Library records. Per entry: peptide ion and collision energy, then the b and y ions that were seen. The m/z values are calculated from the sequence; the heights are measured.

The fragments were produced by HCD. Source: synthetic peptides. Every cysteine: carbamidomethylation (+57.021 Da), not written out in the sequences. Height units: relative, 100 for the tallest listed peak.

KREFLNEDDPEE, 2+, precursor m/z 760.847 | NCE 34
148.060 9 y1
277.103 11 y2
285.203 4 b2
374.156 100 y3
394.724 2 b6²⁺
414.246 4 b3
459.246 4 b7²⁺
489.183 6 y4
516.759 11 b8²⁺
561.314 7 b4
574.273 30 b9²⁺
622.799 6 b10²⁺
674.398 12 b5
687.320 8 b11²⁺
788.441 12 b6
917.484 8 b7
1032.511 23 b8
1147.538 84 b9
1373.633 1 b11

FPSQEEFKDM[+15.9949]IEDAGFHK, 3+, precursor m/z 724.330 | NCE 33
147.113 85 y1
245.128 60 b2
284.172 84 y2
332.160 11 b3
488.262 28 y4
559.299 91 y5
653.808 16 y11²⁺
674.326 61 y6
727.343 36 y12²⁺
803.368 71 y7
856.385 42 y14²⁺
865.373 10 b7
916.452 50 y8
920.415 12 y15²⁺
963.931 100 y16²⁺
1012.457 32 y17²⁺
1063.488 10 y9
1178.515 13 y10

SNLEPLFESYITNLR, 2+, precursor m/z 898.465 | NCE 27
175.119 4 y1
202.082 64 b2
288.203 2 y2
315.166 63 b3
402.246 5 y3
444.209 31 b4
503.294 14 y4
541.262 2 b5
571.796 1 y9²⁺
616.378 8 y5
628.338 1 y10²⁺
654.346 4 b6
676.864 55 y11²⁺
741.385 3 y12²⁺
779.441 8 y6
797.927 1 y13²⁺
801.414 4 b7
866.473 19 y7
930.457 2 b8
995.516 20 y8
1017.489 1 b9
1142.584 20 y9
1180.552 1 b10
1255.668 5 y10
1293.636 1 b11
1352.721 100 y11
1394.684 1 b12
1481.763 8 y12
1594.848 1 y13
1621.811 1 b14

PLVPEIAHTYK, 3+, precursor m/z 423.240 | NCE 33
147.113 17 y1
211.144 85 b2
274.645 10 y4²⁺
310.176 11 y2
310.213 28 b3
366.706 2 y6²⁺
407.265 7 b4
411.224 24 y3
429.248 2 b8²⁺
431.227 2 y7²⁺
479.753 100 y8²⁺
529.287 6 y9²⁺
536.308 12 b5
548.283 28 y4
619.320 28 y5
720.429 1 b7
732.404 30 y6
861.446 23 y7
958.499 21 y8

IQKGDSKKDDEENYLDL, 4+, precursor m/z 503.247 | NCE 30
132.102 82 y1
242.150 30 b2
247.129 61 y2
315.166 1 b6²⁺
370.245 3 b3
458.556 3 b12³⁺
496.571 25 b13³⁺
500.775 1 b9²⁺
550.925 12 b14³⁺
558.288 4 b10²⁺
622.810 7 b11²⁺
626.962 4 b16³⁺
687.331 17 b12²⁺
691.328 4 y11²⁺
744.352 100 b13²⁺
757.420 2 b7
825.884 53 b14²⁺
1115.569 2 b10

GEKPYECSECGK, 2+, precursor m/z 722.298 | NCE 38
147.113 10 y1
204.134 19 y2
364.165 40 y3
493.208 13 y4
565.218 16 y9²⁺
580.240 19 y5
629.266 17 y10²⁺
740.270 36 y6
869.313 33 y7
1032.376 31 y8
1129.429 100 y9